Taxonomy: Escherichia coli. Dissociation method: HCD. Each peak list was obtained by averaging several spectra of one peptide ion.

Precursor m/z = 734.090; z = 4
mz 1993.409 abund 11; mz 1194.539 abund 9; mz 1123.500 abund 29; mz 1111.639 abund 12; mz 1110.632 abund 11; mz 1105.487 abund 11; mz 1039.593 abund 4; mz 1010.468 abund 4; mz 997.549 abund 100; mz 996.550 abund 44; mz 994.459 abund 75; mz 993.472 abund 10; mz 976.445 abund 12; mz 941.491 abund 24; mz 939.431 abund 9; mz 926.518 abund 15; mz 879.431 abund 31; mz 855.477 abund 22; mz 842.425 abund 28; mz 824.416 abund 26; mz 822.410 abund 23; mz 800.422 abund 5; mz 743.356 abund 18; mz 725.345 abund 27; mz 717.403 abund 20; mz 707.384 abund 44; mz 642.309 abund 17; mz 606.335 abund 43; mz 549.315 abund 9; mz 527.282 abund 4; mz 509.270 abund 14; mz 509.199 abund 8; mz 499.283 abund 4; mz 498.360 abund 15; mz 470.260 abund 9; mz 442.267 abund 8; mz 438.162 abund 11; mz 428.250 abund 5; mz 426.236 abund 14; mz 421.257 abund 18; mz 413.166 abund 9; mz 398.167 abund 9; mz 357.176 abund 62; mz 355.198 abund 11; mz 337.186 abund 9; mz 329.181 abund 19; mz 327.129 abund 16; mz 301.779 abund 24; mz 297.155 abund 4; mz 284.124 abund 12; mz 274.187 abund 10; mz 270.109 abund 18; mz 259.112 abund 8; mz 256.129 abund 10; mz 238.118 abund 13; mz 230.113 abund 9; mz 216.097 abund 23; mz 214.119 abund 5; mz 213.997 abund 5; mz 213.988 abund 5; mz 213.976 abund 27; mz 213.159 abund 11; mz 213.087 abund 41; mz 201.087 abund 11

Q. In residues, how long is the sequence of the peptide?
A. Length: 30 residues.

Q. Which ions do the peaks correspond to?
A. 274.187 is y2 +VR, 421.257 is y3 +F, 549.315 is y4 +Q, 606.335 is y5 +G, 707.384 is y6 +T, 822.410 is y7 +D, 879.431 is y8 +G, 994.459 is y9 +N(+0.98), 1123.500 is y10 +E, 1194.539 is y11 +A, 256.129 is b3 +PGT, 355.198 is b4 +V, 426.236 is b5 +A, 527.282 is b6 +T, 642.309 is b7 +D, 743.356 is b8 +T, 842.425 is b9 +V, 941.491 is b10 +V, 976.445 is y9-H2O, 1105.487 is y10-H2O, 238.118 is b3-H2O, 337.186 is b4-H2O, 509.270 is b6-H2O, 725.345 is b8-H2O, 824.416 is b9-H2O, 499.283 is a6, 201.087 is int AE, 213.087 is int PD, 214.119 is int VN, 216.097 is int NT, 230.113 is int TGA, 270.109 is int GPD, 284.124 is int PDA, 327.129 is int GGPD, 329.181 is int GTVA, 413.166 is int PDAE

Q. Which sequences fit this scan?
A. PGTVATDTVVNTGAEGGPDAEN(+0.98)GDTGQFVR
Confidence in the match: 99%

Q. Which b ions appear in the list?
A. b3, b4, b5, b6, b7, b8, b9 and b10.

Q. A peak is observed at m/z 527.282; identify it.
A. The peak at m/z 527.282 is assigned to b6, which represents the first 6 residues (PGTVAT), charge 1+.

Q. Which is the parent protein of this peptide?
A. Antigen 43 (flu, P39180), residues 179 to 208.